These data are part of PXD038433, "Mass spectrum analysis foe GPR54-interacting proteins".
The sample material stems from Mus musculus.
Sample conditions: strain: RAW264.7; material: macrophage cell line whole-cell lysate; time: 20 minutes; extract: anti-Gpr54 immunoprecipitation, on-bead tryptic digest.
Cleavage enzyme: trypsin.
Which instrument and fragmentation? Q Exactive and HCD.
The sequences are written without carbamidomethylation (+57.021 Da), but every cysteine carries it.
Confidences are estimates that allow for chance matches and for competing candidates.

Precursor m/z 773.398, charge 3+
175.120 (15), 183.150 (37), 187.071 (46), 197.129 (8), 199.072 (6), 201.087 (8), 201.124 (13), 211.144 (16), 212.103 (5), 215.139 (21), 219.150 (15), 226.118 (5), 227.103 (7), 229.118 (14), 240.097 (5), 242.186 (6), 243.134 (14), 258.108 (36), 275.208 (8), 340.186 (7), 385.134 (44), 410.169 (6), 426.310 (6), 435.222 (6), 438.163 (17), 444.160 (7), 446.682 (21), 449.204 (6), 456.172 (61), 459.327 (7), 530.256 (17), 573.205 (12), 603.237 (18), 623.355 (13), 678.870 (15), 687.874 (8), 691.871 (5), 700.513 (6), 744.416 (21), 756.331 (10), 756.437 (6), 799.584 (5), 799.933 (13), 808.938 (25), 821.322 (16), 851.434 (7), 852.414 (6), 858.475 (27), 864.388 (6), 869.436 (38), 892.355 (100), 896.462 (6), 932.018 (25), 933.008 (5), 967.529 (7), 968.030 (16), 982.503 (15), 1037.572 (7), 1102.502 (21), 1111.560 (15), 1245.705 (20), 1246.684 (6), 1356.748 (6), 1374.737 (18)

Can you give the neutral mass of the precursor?
Subtract 1.00728 from the m/z and multiply the result by 3: 2317.172 Da.

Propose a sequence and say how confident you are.
- (-17.03)-QSGEAFVELESEDDVKLALKK, 0.99

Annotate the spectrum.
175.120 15 ?
183.150 37 ?
187.071 46 ?
197.129 8 ?
199.072 6 b2
201.087 8 ?
201.124 13 ?
211.144 16 ?
212.103 5 ?
215.139 21 ?
219.150 15 ?
226.118 5 ?
227.103 7 ?
229.118 14 ?
240.097 5 int GEA-H2O
242.186 6 ?
243.134 14 ?
258.108 36 int GEA
275.208 8 y2
340.186 7 ?
385.134 44 b4
410.169 6 ?
426.310 6 int KLAL
435.222 6 ?
438.163 17 b5-H2O
444.160 7 ?
446.682 21 ?
449.204 6 ?
456.172 61 b5
459.327 7 y4
530.256 17 ?
573.205 12 ?
603.237 18 b6
623.355 13 y11 2+
678.870 15 y12-H2O 2+
687.874 8 y12 2+
691.871 5 ?
700.513 6 y6
744.416 21 y13 2+
756.331 10 ?
756.437 6 ?
799.584 5 y7
799.933 13 y14-H2O 2+
808.938 25 y14 2+
821.322 16 ?
851.434 7 ?
852.414 6 ?
858.475 27 y15 2+
864.388 6 ?
869.436 38 ?
892.355 100 ?
896.462 6 ?
932.018 25 y16 2+
933.008 5 ?
967.529 7 y17 2+
968.030 16 y17 2+ isotope
982.503 15 ?
1037.572 7 ?
1102.502 21 ?
1111.560 15 ?
1245.705 20 y11
1246.684 6 ?
1356.748 6 y12-H2O
1374.737 18 y12

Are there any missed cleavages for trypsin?
Cleavage did not occur after K16 and K20; the total is 2.

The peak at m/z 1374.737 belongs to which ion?
It is y12 at m/z 1374.737: the last 12 residues (ESEDDVKLALKK), charge 1+.